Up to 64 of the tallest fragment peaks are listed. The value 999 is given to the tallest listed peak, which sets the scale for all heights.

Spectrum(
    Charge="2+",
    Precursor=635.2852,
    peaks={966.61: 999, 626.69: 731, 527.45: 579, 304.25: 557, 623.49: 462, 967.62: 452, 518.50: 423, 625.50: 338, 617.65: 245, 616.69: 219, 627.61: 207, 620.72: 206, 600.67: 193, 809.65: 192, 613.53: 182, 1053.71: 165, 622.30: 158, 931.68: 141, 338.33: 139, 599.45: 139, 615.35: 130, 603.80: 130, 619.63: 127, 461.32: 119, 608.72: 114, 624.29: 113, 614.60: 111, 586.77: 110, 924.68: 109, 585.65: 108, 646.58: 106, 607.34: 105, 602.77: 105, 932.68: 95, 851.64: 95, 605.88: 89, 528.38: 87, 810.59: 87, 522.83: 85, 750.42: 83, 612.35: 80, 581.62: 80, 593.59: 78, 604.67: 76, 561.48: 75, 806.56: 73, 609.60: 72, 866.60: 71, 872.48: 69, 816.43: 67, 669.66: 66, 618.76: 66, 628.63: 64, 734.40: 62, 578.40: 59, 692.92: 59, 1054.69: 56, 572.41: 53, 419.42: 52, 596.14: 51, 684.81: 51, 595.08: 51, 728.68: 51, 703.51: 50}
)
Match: TDEDYKVDER
Probability correct: 99%
Molecular formula: C52H80N14O23
Monoisotopic mass: 1268.5521 Da
Matched intensity: 46%
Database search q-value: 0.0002
Neutral mass: 1268.556 Da
Order not shown by the fragments: T1-D2, E9-R10
Peaks accounted for: y2 304.25; y3 419.42; y4 518.50; y5 646.58; y6 809.65; y7 924.68; y8 1053.71; y8++ 527.45; b4 461.32; b7 851.64; b8 966.61; b6-H2O 734.40; p-H2O++ 626.69; y6 isotope 810.59; b8 isotope 967.62; y8 isotope 1054.69

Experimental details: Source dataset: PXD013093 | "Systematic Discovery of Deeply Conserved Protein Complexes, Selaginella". In terms of species, the sample is from Selaginella moellendorffii. Experimental condition: run type: fraction series; material: green tissue; extract: native protein extract, size exclusion chromatography; fraction: SEC fraction 05. The enzyme used for digestion was trypsin. The instrument was Orbitrap Fusion Lumos. Fragments were measured at unit resolution, so match them within 0.5 m/z.